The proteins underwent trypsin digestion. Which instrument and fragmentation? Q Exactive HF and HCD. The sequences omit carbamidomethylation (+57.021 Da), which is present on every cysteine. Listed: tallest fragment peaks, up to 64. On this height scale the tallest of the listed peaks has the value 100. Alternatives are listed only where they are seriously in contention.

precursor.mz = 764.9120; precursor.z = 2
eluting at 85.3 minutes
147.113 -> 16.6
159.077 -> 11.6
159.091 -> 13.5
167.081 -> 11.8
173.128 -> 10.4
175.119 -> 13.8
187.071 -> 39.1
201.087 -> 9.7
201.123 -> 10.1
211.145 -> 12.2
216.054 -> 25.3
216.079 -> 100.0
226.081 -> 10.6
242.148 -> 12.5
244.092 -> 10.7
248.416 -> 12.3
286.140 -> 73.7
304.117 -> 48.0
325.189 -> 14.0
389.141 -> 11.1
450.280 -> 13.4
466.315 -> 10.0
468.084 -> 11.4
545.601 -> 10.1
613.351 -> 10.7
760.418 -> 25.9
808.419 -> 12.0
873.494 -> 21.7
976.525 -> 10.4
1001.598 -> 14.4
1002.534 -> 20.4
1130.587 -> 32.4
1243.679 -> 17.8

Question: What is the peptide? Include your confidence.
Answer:
- DAVLQELFYFRK [0.99]

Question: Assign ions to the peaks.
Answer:
147.113: y1
159.077: a2
187.071: b2
242.148: internal LQ
286.140: b3
450.280: y3
613.351: y4
760.418: y5
873.494: y6
1002.534: y7
1130.587: y8
1243.679: y9